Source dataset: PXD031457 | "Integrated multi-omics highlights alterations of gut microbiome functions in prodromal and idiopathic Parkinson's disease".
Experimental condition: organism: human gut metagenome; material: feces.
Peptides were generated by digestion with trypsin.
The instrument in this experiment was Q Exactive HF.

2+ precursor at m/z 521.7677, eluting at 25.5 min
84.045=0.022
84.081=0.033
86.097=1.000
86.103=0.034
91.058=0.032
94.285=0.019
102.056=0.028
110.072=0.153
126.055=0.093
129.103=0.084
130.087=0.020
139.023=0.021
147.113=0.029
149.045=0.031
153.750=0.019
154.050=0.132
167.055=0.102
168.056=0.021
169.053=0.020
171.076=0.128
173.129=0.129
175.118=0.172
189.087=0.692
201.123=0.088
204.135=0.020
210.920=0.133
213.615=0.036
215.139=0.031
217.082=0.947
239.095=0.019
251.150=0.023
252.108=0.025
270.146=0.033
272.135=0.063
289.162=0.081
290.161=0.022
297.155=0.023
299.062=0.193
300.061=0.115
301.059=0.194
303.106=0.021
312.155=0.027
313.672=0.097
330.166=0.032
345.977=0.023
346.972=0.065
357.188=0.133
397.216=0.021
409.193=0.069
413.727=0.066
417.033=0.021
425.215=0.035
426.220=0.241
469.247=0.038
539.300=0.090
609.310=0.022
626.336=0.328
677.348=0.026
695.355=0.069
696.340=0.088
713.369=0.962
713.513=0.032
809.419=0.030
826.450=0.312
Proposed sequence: SEISSLHNR
Conf.: 99%
PTMs: none | Error: +0.5 ppm | Intensity explained: 77% | Backbone bonds with an ion: 7 of 8 | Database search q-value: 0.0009 | Precursor neutral mass: 1041.521 Da
Annotated peaks:
  175.118 y1
  289.162 y2
  426.220 y3
  539.300 y4
  626.336 y5
  313.672 y5²⁺
  713.369 y6
  357.188 y6²⁺
  826.450 y7
  413.727 y7²⁺
  217.082 b2
  330.166 b3
  272.135 y2-NH3
  409.193 y3-NH3
  609.310 y5-NH3
  695.355 y6-H2O
  696.340 y6-NH3
  809.419 y7-NH3
  469.247 y8-H2O²⁺
  312.155 b3-H2O
  189.087 a2
  173.129 int. IS-CO
  201.123 int. IS
  251.150 int. LH
  252.108 int. HN
  425.215 int. SSLH
  84.045 immonium E-H2O
  86.097 immonium L/I
  102.056 immonium E
  110.072 immonium H